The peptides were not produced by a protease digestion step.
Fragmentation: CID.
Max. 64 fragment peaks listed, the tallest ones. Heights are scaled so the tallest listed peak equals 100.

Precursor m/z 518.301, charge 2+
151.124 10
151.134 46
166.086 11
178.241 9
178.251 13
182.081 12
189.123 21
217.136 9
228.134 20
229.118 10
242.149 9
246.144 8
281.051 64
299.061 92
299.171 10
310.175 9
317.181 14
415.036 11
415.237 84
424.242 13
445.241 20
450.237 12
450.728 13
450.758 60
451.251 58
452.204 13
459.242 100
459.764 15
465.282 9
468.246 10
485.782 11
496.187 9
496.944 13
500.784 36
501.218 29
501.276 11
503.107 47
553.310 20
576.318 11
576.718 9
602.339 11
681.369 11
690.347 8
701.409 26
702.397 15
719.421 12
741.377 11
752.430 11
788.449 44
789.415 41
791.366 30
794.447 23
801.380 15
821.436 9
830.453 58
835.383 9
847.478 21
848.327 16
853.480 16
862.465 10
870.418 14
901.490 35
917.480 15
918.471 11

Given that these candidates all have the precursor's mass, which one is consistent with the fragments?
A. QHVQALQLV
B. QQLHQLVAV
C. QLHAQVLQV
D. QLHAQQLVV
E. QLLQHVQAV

E.

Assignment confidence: firm
Ion assignments: {"189.123": "y(2)", "242.149": "b(2)", "299.171": "y(3)-H2O", "317.181": "y(3)", "415.237": "b(7)-H2O++", "424.242": "b(7)++", "450.758": "b(8)-H2O++", "451.251": "b(8)-NH3++", "459.764": "b(8)++", "465.282": "b(4)-H2O", "553.310": "y(5)", "602.339": "b(5)-H2O", "681.369": "y(6)", "701.409": "b(6)-H2O", "702.397": "b(6)-NH3", "719.421": "b(6)", "794.447": "y(7)", "830.453": "b(7)-NH3", "847.478": "b(7)", "901.490": "b(8)-NH3"}